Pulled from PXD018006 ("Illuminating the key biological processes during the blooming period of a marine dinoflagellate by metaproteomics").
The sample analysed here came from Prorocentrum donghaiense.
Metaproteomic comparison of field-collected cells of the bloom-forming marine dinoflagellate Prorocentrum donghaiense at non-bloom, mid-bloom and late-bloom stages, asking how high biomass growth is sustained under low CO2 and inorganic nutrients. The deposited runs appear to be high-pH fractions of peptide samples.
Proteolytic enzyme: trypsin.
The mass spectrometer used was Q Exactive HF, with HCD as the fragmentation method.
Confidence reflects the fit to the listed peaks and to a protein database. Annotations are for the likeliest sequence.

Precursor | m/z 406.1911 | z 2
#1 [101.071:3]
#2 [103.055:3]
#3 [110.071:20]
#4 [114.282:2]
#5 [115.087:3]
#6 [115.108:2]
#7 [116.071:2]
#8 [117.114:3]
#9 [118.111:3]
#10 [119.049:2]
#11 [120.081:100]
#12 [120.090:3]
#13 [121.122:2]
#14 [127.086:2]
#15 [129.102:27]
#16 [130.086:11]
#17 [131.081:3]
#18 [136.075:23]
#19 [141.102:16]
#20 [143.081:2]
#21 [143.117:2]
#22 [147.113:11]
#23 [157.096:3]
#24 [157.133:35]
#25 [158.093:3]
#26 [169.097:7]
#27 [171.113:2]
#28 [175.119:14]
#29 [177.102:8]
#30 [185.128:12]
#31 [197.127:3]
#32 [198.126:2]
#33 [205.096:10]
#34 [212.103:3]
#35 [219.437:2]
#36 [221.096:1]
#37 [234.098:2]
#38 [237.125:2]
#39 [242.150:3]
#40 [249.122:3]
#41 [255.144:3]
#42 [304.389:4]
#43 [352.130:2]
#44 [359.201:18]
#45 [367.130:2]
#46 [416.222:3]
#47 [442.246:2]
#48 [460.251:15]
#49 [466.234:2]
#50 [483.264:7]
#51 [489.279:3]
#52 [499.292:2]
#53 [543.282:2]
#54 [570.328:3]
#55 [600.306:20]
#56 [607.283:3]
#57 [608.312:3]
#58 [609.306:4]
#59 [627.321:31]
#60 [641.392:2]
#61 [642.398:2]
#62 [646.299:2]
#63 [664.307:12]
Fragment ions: 175.119 is y(1) +R, 359.201 is y(3) +PS, 460.251 is y(4) +T, 607.283 is y(5) +M(+15.99), 664.307 is y(6) +G, 205.096 is b(2) +FG, 352.130 is b(3) +M(+15.99), 158.093 is y(1)-NH3, 442.246 is y(4)-H2O, 600.306 is y(6)-CH4SO, 646.299 is y(6)-H2O, 177.102 is a(2), 120.081 is F immonium
Putative IDs: {"FGM(+15.99)TPSR": 0.99}
Modified residues: oxidation on M3 | Elemental formula: C34H54N10O11S | Calculated mass: 810.3694 Da | Bond coverage: 5 of 6 | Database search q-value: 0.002 | Order not shown by the fragments: P5-S6